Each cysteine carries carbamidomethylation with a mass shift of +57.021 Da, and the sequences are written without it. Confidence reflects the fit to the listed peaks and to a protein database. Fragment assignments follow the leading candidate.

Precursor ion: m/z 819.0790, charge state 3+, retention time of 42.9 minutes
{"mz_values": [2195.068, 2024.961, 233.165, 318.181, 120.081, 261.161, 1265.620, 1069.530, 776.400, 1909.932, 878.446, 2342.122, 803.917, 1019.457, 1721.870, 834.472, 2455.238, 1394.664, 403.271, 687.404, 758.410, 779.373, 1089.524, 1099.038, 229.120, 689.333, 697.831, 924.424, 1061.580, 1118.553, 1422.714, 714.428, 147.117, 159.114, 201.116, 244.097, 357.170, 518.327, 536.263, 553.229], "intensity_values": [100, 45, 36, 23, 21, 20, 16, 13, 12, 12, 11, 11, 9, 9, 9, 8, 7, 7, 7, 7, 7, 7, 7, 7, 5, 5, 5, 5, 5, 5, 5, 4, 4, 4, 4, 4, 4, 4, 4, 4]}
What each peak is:
  776.40 y6
  1118.55 y9
  1265.62 y10
  1394.66 y11
  697.83 y11++
  803.92 y13++
  1721.87 y14
  1909.93 y16
  2024.96 y17
  1069.53 y18++
  2195.07 y19
  2342.12 y20
  261.16 b2
  318.18 b3
  689.33 y11-NH3++
  1089.52 y19-NH3++
  233.17 a2
  229.12 internal-LD
  120.08 imm F
Possible peptides:
- LFGLDSTDVIEFVQDRPFNDK - 99%
Modifications: none
Chemical formula: C111H167N27O36
Error: +3.4 ppm
Share of listed intensity explained: 75%
Protein match: UDP-4-keto-6-deoxy-D-glucose 3,5-epimerase/UDP-4-keto-L-rhamnose 4-keto-reductase (CEY00_Acc10023, A0A2R6R4P6)
Protein positions: 272-292

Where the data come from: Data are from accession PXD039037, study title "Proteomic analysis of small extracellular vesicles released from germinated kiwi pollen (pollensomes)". Source organism: Actinidia chinensis. EVs pelleted by ultracentrifugation (100000 g) from germination medium, lysed in RIPA, S-trap trypsin digestion, RP-HPLC (C18 microflow) on TripleTOF 6600+, data-dependent acquisition (Top 30). Sample conditions: material: extracellular vesicles from pollen; treatment: germinated pollen; medium: germination medium (10% sucrose, boric acid, calcium nitrate). Protease used: trypsin. Recorded on TripleTOF 6600.